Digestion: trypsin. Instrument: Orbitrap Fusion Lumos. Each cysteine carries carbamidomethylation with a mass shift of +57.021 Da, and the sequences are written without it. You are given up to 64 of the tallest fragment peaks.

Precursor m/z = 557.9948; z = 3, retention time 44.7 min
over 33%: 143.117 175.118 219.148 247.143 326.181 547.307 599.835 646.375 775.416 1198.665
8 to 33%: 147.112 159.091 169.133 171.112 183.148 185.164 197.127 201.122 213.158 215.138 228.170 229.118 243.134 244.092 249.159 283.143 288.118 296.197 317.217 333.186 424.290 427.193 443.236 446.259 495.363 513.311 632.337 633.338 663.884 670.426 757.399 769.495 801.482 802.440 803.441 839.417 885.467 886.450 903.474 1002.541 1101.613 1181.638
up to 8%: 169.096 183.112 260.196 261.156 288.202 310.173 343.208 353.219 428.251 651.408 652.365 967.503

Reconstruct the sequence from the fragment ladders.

Precursor at m/z 557.9948 and 3+, hence neutral mass 1670.963 Da.

The y series is read from the C-terminus and starts from water plus a proton (19.018):
y1 147.112: +128.094 = K
y2 260.196: +113.084 = L/I
y3 317.217: +57.021 = G
y4 446.259: +129.042 = E
y5 547.307: +101.048 = T
y6 646.375: +99.068 = V
y7 775.416: +129.041 = E
y8 903.474: +128.058 = Q
y9 1002.541: +99.067 = V
y10 1101.613: +99.072 = V
y11 1198.665: +97.052 = P
Last y -> MH+ (whole peptide): 473.30 = an unresolved gap

Here is the b series, read from the N-terminus and starting from a proton (1.007):
b2 247.143: +246.136 = a gap (could be F + V, in either order)
b 670.426: +423.283 = an unresolved gap
b 769.495: +99.069 = V

From b 247.143, y 1198.665 and the neutral mass: 227.17 = a gap (could be K + V, in either order)

These singly charged ions give only part of the sequence: <gap 246.136><gap 227.17>PVVQEVTEGLK. L is written for L/I.

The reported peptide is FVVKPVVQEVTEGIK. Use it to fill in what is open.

- FV: calculated 246.137, observed 246.136
- VK: calculated 227.163, observed 227.17
The peptide's calculated mass is 1670.961 Da.

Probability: 99%
Fragment assignments: 147.112 -> y1+ | 260.196 -> y2+ | 317.217 -> y3+ | 446.259 -> y4+ | 547.307 -> y5+ | 646.375 -> y6+ | 775.416 -> y7+ | 903.474 -> y8+ | 1002.541 -> y9+ | 1101.613 -> y10+ | 1198.665 -> y11+ | 599.835 -> y11++ | 663.884 -> y12++ | 247.143 -> b2+ | 670.426 -> b6+ | 769.495 -> b7+ | 428.251 -> y4-H2O+ | 885.467 -> y8-H2O+ | 886.450 -> y8-NH3+ | 443.236 -> y8-H2O++ | 1181.638 -> y11-NH3+ | 219.148 -> a2+ | 143.117 -> internal GI-CO | 169.133 -> internal PV-CO | 171.112 -> internal GI | 183.112 -> internal VT-H2O | 197.127 -> internal PV | 201.122 -> internal VT | 228.170 -> internal VK | 229.118 -> internal EV | 288.118 -> internal TEG | 296.197 -> internal PVV | 424.290 -> internal VVKP | 652.365 -> internal PVVQEV